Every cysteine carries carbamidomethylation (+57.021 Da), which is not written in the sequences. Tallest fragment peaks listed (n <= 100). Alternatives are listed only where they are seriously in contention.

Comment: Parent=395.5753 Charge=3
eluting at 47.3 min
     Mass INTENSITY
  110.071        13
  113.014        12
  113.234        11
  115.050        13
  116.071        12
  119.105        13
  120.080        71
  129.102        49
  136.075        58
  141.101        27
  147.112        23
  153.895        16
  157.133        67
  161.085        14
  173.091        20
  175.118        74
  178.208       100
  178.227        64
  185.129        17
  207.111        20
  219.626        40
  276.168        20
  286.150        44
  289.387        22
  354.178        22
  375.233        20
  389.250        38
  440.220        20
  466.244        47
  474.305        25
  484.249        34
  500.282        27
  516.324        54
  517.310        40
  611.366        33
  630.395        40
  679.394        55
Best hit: ALQK[+114.0429]LQLTR
Assignment confidence: almost certain, 99%
Mass error: +0.3 ppm
Explained intensity: 25%
Backbone bonds with an ion: 6 of 8
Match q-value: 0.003
From protein: Protein GUCD1 (GUCD1, Q96NT3)
Organism: Homo sapiens
Neutral mass: 1183.704 Da
Residues whose order the peaks leave open: A1-L2, Q3-K4
Assigned peaks:
mz,ion
157.133,a2
175.118,y1
185.129,b2
276.168,y2
389.250,y3
500.282,y4-NH3
517.310,y4
630.395,y5

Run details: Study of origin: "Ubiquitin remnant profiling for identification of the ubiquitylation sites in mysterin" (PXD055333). Source organism: Homo sapiens. Proteolytic enzyme: trypsin. The spectra come from Orbitrap Fusion Lumos, and fragmentation was by HCD.